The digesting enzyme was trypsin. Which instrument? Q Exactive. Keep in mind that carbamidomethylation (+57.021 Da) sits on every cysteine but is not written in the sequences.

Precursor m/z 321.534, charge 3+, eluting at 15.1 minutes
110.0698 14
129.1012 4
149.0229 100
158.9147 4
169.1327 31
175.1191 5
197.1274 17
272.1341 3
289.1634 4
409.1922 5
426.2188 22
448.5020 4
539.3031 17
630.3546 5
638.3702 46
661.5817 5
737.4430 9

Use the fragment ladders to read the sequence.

Precursor m/z 321.534 at 3+ works out to 961.580 Da neutral mass.

y series, C-terminal end first, starting from the mass of water plus a proton (19.018):
y1 175.1191: +156.1013 = R
y2 289.1634: +114.0443 = N
y3 426.2188: +137.0554 = H
y4 539.3031: +113.0843 = L/I
y5 638.3702: +99.0671 = V
y6 737.4430: +99.0728 = V
From the final y ion to the full peptide (MH+): 225.14 = a gap (could be K + P, in either order)

These singly charged ions give only part of the sequence: [225.14 Da]VVLHNR. L stands for leucine or isoleucine, which have the same mass.

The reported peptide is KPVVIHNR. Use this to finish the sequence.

Gap 225.14 -> KP (225.148)
Calculated mass 961.582 Da; observed 961.580 Da.

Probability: 99%
Fragment ions: imm. H at 110.0698, int. PV-CO at 169.1327, y1 at 175.1191, int. PV at 197.1274, y2-NH3 at 272.1341, y2 at 289.1634, y3-NH3 at 409.1922, y3 at 426.2188, y4 at 539.3031, y5 at 638.3702, y6 at 737.4430